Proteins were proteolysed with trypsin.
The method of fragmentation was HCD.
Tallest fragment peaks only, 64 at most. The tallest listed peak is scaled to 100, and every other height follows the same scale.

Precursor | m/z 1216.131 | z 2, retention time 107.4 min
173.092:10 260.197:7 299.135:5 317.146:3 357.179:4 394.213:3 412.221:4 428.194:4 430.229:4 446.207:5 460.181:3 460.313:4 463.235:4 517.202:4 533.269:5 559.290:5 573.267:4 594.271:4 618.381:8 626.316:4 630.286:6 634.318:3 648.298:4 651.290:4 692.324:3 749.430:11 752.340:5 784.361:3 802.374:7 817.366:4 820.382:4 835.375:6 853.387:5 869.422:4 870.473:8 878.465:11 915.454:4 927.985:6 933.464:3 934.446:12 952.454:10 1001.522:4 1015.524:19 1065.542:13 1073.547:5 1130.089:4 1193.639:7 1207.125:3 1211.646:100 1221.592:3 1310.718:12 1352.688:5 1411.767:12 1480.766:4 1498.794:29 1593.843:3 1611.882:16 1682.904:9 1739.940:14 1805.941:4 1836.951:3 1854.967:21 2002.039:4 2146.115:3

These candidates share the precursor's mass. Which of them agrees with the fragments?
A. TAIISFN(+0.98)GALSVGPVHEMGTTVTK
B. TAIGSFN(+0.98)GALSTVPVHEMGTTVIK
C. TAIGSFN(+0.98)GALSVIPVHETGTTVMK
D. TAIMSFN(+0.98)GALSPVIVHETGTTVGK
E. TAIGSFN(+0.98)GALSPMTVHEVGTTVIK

B = TAIGSFN(+0.98)GALSTVPVHEMGTTVIK. Number of matched b and y ions: 4 for A, 25 for B, 18 for C, 4 for D and 21 for E.

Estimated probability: 0.99
Peak annotations: b2 at 173.092 | y2 at 260.197 | int. N(+0.98)GAL at 357.179 | b5-H2O at 412.221 | b5 at 430.229 | y4 at 460.313 | b6-H2O at 559.290 | int. PVHEM at 594.271 | y6 at 618.381 | int. PVHEMG at 651.290 | b7 at 692.324 | y7 at 749.430 | b9-H2O at 802.374 | b9 at 820.382 | y17 2+ at 870.473 | y8 at 878.465 | b10-H2O at 915.454 | y18 2+ at 927.985 | b10 at 933.464 | y19 2+ at 1001.522 | y9 at 1015.524 | y21 2+ at 1073.547 | y22 2+ at 1130.089 | y11-H2O at 1193.639 | parent-H2O 2+ at 1207.125 | y11 at 1211.646 | y12 at 1310.718 | y13 at 1411.767 | y14 at 1498.794 | y15 at 1611.882 | y16 at 1682.904 | y17 at 1739.940 | y18-H2O at 1836.951 | y18 at 1854.967 | y19 at 2002.039